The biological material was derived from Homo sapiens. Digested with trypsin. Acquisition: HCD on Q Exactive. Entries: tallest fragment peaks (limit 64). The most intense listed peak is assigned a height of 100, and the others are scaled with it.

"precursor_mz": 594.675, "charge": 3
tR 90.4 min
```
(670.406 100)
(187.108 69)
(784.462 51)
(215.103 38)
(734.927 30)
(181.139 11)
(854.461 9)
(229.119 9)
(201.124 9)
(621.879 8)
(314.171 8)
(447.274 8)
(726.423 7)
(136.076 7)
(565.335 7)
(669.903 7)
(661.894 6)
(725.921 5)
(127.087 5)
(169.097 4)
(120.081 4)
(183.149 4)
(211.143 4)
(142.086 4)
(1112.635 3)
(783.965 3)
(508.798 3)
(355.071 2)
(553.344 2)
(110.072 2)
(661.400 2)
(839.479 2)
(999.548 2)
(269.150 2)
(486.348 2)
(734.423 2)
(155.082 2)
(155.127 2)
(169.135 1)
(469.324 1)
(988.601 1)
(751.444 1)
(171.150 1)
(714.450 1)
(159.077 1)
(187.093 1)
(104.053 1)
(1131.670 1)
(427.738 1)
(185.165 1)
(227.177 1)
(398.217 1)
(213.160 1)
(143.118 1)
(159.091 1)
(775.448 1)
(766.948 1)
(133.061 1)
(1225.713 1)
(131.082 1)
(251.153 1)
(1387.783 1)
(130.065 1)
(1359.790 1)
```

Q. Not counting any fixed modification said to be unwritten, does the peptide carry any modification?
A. Yes, it carries a heavy SILAC label on R8 and a heavy SILAC label on R14.

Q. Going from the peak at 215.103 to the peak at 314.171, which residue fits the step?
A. The gap amounts to 99.068; the matching residue is valine (V) at residue mass 99.068.

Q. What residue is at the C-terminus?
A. The residue is arginine (R).

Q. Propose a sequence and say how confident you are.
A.
1. DVVEPLLR[Label:13C(6)]PQWYVR[Label:13C(6)], probability 99%

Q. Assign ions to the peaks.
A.
* 181.139 = y1 +R[Label:13C(6)]
* 854.461 = y6
* 427.738 = y6(2+)
* 508.798 = y7(2+) +R[Label:13C(6)]
* 565.335 = y8(2+) +L
* 621.879 = y9(2+) +L
* 670.406 = y10(2+) +P
* 734.927 = y11(2+) +E
* 784.462 = y12(2+) +V
* 215.103 = b2 +DV
* 314.171 = b3 +V
* 999.548 = y7-NH3
* 1112.635 = y8-NH3
* 661.894 = y10-NH3(2+)
* 725.921 = y11-H2O(2+)
* 187.108 = a2
* 183.149 = int PL-CO
* 201.124 = int VE-CO
* 211.143 = int PL
* 227.177 = int LL
* 229.119 = int VE
* 486.348 = int PLLR[Label:13C(6)]
* 136.076 = immonium Y
* 159.091 = immonium W
* 726.423 = y11-H2O(2+) isotope

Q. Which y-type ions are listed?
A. y1, y6, y7, y8, y9, y10, y11 and y12.

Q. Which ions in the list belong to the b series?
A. b2 and b3.

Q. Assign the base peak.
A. The peak at m/z 670.406 is the ion y10(2+), which here means the last 10 residues (PLLRPQWYVR), charge 2+.

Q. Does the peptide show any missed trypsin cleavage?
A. No.